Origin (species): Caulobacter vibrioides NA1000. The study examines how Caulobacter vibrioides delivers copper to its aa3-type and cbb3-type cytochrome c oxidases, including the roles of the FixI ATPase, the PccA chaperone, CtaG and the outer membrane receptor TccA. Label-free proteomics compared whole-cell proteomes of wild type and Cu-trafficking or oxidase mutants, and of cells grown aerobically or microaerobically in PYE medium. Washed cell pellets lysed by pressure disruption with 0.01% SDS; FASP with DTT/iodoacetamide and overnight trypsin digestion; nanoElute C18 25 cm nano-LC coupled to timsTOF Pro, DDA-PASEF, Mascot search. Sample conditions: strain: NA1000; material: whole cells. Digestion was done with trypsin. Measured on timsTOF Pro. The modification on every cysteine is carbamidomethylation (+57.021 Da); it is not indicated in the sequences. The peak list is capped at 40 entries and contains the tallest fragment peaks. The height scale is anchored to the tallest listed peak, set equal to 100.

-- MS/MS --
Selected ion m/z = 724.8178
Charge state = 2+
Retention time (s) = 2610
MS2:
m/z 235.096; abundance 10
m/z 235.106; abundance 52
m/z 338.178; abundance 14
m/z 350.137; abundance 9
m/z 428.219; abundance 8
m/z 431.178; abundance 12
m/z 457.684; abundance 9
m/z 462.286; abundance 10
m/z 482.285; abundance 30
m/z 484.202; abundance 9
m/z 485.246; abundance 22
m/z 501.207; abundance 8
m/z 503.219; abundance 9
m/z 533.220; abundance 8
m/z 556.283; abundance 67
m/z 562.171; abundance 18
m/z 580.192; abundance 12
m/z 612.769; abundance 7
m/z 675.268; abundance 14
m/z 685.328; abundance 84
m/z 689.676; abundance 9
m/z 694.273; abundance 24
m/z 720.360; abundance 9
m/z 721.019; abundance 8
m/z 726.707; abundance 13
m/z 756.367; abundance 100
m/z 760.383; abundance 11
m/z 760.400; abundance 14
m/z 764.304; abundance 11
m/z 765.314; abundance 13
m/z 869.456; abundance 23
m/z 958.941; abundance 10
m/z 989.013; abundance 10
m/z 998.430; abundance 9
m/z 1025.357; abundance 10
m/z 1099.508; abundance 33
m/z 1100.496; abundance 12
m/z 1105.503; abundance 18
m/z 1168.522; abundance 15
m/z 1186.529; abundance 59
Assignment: DFSDDLAEAFYR, probability 0.99
Elemental formula: C65H89N15O23
Calculated mass: 1447.6256 Da
Precursor error: -3.1 ppm
Bonds covered: 8 of 11
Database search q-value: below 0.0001
Source protein: MarR-family HTH transcriptional regulator / N-acyltransferase (CCNA_03989, A0A0H3J4B5)
Position in protein: 168-179
Species: Caulobacter vibrioides
Annotated peaks:
a2 235.106
y2 338.178
b3 350.137
internal SDDL 431.178
y3 485.246
y4 556.283
b5-H2O 562.171
b5 580.192
b6-H2O 675.268
y5 685.328
y6 756.367
b7 764.304
y7 869.456
y9 1099.508
y10-H2O 1168.522
y10 1186.529